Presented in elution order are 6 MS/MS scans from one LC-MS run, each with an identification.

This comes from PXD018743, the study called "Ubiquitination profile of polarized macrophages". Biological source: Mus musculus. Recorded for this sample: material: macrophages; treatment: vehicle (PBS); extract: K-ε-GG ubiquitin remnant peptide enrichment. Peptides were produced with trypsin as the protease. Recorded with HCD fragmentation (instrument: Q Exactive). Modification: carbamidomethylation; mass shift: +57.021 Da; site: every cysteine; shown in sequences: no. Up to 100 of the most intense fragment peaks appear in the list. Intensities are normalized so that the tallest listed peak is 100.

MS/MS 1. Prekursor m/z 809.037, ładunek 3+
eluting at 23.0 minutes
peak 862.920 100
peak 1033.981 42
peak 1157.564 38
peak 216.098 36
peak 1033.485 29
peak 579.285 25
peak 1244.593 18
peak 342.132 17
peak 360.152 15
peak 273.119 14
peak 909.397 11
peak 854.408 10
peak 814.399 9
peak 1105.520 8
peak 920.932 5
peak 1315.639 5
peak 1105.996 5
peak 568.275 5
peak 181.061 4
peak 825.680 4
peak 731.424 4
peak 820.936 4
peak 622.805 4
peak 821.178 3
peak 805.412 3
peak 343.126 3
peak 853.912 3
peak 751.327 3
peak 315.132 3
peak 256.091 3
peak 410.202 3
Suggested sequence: SQGSPEDPPSQASPGSNK(gg)QQER (fairly high, 90%)
Theoretical neutral mass: 2424.0902 Da | Order not fixed by the main ion series: S1-Q2, P5-D7, P9-Q11, P14-R22
Interpreted peaks:
1157.56	y9
579.29	y9^2+
1244.59	y10
622.81	y10^2+
1315.64	y11
814.40	y14^2+
862.92	y15^2+
1033.49	y18^2+
1105.52	y20^2+
216.10	b2
273.12	b3
360.15	b4
853.91	y15-H2O^2+
854.41	y15-NH3^2+
256.09	b3-NH3
343.13	b4-NH3
342.13	int. PED
410.20	int. PPSQ
568.28	int. PPSQAS
1033.98	y18^2+ isotope

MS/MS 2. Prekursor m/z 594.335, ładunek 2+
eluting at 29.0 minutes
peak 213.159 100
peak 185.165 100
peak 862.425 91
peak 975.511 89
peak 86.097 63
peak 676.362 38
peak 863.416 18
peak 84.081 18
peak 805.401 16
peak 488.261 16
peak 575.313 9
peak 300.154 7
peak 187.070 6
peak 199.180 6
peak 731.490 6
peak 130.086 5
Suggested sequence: VLLGETGK(gg)EK (fairly high, 85%) or VLLGETGKEK(gg) (very low, 10%)
Theoretical neutral mass: 1186.6558 Da | Order not fixed by the main ion series: V1-L2, G7-K10
Interpreted peaks (first sequence):
575.31	y4
676.36	y5
805.40	y6
862.43	y7
975.51	y8
488.26	y8^2+
213.16	b2
130.09	y1-NH3
185.17	a2
187.07	int. GE
300.15	int. LGE
84.08	immonium K-NH3
86.10	immonium L/I

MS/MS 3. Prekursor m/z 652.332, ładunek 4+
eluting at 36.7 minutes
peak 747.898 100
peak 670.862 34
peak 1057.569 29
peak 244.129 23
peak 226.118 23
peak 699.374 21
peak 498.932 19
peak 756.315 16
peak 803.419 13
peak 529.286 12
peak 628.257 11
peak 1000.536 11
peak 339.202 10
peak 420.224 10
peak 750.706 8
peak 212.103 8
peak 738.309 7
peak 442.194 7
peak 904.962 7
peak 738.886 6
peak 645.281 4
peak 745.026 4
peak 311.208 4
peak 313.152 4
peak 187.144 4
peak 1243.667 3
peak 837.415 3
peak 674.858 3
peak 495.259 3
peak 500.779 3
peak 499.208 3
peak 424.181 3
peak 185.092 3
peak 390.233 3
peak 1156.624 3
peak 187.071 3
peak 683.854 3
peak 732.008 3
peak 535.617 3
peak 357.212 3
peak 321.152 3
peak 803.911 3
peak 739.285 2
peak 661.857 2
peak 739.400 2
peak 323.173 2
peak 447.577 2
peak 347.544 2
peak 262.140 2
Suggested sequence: AATLPNTEGEQPGPSVGPVGK(gg)DKDK (fairly high, 90%) or AATLPNTEGEQPGPSVGPVGKDK(gg)DK (very low, 10%)
Theoretical neutral mass: 2605.2984 Da | Order not fixed by the main ion series: A1-T3, P5-E8, G9-Q11, P18-D22, D24-K25
Interpreted peaks (first sequence):
262.14	y2
390.23	y3
1000.54	y8
500.78	y8^2+
1057.57	y9
529.29	y9^2+
1156.62	y10
1243.67	y11
670.86	y12^2+
447.58	y12^3+
699.37	y13^2+
747.90	y14^2+
498.93	y14^3+
904.96	y17^2+
750.71	y21^3+
244.13	b3
357.21	b4
661.86	y12-H2O^2+
738.89	y14-H2O^2+
803.42	y15-NH3^2+
226.12	b3-H2O
339.20	b4-H2O
837.42	b9-H2O
185.09	int. PS
187.07	int. EG
212.10	int. PN
313.15	int. PNT
442.19	int. PNTE
495.26	int. PGPSVG
628.26	int. PNTEGE

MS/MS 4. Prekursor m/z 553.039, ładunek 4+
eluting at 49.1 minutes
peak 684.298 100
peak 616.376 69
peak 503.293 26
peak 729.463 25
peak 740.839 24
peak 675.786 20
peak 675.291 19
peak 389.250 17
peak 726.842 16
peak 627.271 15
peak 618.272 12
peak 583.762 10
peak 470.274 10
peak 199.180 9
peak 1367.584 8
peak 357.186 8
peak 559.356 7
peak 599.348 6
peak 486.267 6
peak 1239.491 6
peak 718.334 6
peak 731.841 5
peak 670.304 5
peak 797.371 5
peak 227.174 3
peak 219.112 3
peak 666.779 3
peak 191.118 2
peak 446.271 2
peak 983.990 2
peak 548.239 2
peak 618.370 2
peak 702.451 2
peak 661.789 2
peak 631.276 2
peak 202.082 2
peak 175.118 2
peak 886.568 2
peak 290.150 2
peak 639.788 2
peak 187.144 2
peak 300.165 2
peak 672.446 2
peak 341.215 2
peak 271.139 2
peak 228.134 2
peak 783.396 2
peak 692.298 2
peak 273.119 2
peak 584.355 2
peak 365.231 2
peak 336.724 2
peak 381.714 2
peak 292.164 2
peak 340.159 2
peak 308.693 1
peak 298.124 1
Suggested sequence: KYEEMREEASNILLNK(gg)K (fairly high, 95%)
Theoretical neutral mass: 2208.1209 Da | Order not fixed by the main ion series: K1-Y2, E3-E8, K16-K17
Interpreted peaks:
389.25	y2
503.29	y3
616.38	y4
308.69	y4^2+
729.46	y5
365.23	y5^2+
292.16	b2
548.24	b8^2+
583.76	b9^2+
627.27	b10^2+
1367.58	b11
684.30	b11^2+
740.84	b12^2+
797.37	b13^2+
486.27	y3-NH3
599.35	y4-NH3
618.27	b10-H2O^2+
675.29	b11-H2O^2+
675.79	b11-NH3^2+
731.84	b12-H2O^2+
199.18	int. IL-CO
202.08	int. SN
227.17	int. IL
228.13	int. NI
273.12	int. ASN
341.22	int. NIL
357.19	int. NK(gg)
470.27	int. LNK(gg)

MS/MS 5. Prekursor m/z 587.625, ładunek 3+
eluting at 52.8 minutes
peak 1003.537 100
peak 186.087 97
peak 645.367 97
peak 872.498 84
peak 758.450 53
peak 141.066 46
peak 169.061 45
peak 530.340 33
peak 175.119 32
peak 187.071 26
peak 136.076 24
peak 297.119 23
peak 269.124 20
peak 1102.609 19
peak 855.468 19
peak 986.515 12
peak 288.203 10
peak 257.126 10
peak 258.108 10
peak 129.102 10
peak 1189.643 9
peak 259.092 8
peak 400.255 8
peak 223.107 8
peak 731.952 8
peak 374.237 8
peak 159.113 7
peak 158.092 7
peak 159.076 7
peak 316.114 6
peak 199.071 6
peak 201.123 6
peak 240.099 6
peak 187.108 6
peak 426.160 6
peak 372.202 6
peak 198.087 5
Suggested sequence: ANAGEESVMNLDK(gg)LR (high, 99%)
Theoretical neutral mass: 1759.8523 Da | Order not fixed by the main ion series: A1-N2, G4-E6
Interpreted peaks:
175.12	y1
288.20	y2
530.34	y3
645.37	y4
758.45	y5
872.50	y6
1003.54	y7
1102.61	y8
1189.64	y9
186.09	b2
257.13	b3
855.47	y6-NH3
986.52	y7-NH3
169.06	b2-NH3
240.10	b3-NH3
297.12	b4-NH3
426.16	b5-NH3
158.09	a2
159.08	int. GE-CO
159.11	int. SV-CO
187.07	int. GE
187.11	int. SV
258.11	int. AGE
259.09	int. EE
316.11	int. GEE

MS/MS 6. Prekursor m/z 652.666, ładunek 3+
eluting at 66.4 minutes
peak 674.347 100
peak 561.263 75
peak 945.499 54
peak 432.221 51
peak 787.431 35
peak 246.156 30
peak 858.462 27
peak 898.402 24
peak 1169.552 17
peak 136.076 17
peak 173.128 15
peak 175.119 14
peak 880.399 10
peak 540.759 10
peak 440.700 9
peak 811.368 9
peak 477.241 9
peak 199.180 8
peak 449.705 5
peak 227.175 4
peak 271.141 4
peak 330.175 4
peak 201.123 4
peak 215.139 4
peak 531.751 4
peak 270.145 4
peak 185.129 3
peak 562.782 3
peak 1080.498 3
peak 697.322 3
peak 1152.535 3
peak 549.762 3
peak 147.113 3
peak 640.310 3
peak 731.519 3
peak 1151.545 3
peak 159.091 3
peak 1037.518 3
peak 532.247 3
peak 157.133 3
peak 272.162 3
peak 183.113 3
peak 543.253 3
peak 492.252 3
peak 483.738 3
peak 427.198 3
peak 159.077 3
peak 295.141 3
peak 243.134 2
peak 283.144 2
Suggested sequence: SK(gg)FYGNSLSAILEGEAR (high, 99%)
Theoretical neutral mass: 1954.9749 Da | Order not fixed by the main ion series: S1-K2, G14-E15
Interpreted peaks:
175.12	y1
246.16	y2
432.22	y4
561.26	y5
674.35	y6
787.43	y7
858.46	y8
945.50	y9
330.18	b2
477.24	b3
640.31	b4
697.32	b5
811.37	b6
898.40	b7
449.71	b7^2+
549.76	b9^2+
1169.55	b10
543.25	y5-H2O
880.40	b7-H2O
440.70	b7-H2O^2+
1080.50	b9-H2O
540.76	b9-H2O^2+
1151.55	b10-H2O
1152.54	b10-NH3
157.13	int. AI-CO
159.08	int. SA
173.13	int. SL-CO
183.11	int. SL-H2O
185.13	int. AI
199.18	int. IL-CO
201.12	int. SL
215.14	int. LE-CO
227.18	int. IL
243.13	int. LE
272.16	int. LSA
136.08	immonium Y